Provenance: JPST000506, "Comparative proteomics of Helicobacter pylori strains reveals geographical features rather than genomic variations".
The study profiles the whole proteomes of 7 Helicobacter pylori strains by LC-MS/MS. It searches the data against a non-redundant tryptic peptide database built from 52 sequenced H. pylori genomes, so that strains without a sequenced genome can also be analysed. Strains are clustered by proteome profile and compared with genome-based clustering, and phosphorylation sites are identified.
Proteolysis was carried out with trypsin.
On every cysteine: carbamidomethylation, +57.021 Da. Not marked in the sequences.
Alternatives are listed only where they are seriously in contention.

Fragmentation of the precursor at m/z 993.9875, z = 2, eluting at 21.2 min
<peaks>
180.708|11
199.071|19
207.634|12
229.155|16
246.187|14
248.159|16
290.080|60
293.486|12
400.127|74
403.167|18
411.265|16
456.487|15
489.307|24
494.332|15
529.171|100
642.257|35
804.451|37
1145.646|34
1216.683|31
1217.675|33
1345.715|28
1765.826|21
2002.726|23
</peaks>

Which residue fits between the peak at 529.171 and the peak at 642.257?
A difference of 113.086 is observed; it matches leucine or isoleucine (L/I), residue mass 113.084.

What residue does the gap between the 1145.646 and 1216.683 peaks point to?
Observed difference: 71.037. Matching residue: alanine (A). Residue mass: 71.037.

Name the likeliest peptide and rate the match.
(pyro)-QQCELEADLIESVLQTK
P(correct): 99%
Competing matches: n/a

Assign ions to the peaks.
b4: 529.171
b3: 400.127
internal CE: 290.080
y7: 804.451
b5: 642.257
y10: 1145.646
y11: 1216.683
y12: 1345.715
y4: 489.307
internal CEL: 403.167
y2: 248.159

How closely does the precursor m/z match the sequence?
Compared with the calculated m/z (993.9881), the error amounts to -0.6 ppm.

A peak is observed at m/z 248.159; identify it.
At m/z 248.159 the ion is y2, which denotes the last 2 residues (TK), charge 1+.